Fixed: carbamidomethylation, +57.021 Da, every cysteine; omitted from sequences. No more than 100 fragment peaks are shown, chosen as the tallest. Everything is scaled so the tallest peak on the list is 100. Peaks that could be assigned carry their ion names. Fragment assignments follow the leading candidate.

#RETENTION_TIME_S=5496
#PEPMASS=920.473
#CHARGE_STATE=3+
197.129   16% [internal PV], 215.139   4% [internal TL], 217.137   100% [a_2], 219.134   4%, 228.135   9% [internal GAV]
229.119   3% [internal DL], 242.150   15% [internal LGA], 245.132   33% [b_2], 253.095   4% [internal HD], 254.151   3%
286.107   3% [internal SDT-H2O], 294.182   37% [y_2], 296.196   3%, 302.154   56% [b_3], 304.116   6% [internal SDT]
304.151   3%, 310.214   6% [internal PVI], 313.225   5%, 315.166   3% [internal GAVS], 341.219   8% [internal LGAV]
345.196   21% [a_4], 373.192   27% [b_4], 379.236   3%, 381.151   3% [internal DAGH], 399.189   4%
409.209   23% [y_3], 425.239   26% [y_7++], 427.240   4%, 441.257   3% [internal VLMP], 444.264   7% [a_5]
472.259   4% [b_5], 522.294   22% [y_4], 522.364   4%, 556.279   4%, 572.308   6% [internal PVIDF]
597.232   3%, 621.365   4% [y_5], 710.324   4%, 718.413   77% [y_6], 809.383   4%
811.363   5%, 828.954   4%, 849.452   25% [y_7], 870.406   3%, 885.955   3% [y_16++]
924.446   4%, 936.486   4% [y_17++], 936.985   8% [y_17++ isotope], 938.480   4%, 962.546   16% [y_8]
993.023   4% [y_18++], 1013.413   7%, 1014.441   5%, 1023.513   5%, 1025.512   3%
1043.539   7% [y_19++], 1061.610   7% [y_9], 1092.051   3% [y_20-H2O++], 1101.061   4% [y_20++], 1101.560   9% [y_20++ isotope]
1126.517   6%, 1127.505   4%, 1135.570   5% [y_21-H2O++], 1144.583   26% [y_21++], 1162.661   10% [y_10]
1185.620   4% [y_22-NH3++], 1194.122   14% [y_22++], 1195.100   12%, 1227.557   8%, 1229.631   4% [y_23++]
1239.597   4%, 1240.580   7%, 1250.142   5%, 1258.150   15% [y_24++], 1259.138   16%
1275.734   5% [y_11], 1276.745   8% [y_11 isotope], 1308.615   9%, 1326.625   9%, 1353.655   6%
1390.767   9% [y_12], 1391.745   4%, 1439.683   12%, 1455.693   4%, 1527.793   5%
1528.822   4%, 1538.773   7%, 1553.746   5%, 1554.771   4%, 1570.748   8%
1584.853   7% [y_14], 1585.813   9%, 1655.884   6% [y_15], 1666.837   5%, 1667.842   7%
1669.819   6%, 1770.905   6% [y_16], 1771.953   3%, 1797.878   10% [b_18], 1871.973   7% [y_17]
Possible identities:
  MLGAVSDTLTDAGHDLTVLMPVIDFK (prob. 99%)
Modifications: none
Formula: C122H199N29O39S2
Calculated mass: 2758.3921 Da
Matched intensity: 75%
Bonds covered: 22 of 25
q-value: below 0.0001
Neutral mass: 2758.397 Da
Residues the ladder does not order: M1-L2, G13-H14, F25-K26

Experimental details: Protease for the digest: trypsin. The data were collected using HCD fragmentation.